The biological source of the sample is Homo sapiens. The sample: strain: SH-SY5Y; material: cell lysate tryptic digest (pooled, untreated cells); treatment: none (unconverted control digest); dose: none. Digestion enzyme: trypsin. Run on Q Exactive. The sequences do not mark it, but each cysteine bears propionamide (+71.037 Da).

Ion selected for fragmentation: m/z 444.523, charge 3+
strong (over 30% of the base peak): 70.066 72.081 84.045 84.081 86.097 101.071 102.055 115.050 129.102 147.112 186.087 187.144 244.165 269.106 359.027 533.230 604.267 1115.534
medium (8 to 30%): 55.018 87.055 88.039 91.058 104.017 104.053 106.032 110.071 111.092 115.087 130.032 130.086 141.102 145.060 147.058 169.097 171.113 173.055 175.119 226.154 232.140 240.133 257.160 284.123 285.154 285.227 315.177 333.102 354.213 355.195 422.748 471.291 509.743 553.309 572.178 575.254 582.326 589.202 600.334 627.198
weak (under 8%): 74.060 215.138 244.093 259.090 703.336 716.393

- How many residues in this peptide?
  10 residues in total.

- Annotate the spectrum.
  147.112: y1, 74.060: y1^2+, 244.165: y2, 471.291: y4, 600.334: y5, 269.106: b2, 129.102: y1-18, 130.086: y1-17, 226.154: y2-18, 354.213: y3-18, 355.195: y3-17, 582.326: y5-18, 70.066: P immonium, 72.081: V immonium, 84.045: E-18 immonium, 84.081: K-17 immonium, 88.039: D immonium, 101.071: Q immonium, 102.055: E immonium, 104.053: M immonium, 110.071: H immonium

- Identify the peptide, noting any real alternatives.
  MHCCDEVQPK
How sure: 99%

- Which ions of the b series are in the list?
  b2.

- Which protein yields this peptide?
  DNA replication licensing factor MCM6 (MCM6, Q14566), residues 634 to 643.

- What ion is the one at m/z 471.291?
  Assignment for m/z 471.291: y4, i.e. the last 4 residues (VQPK), charge 1+.

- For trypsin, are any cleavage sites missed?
  Missed cleavages: none.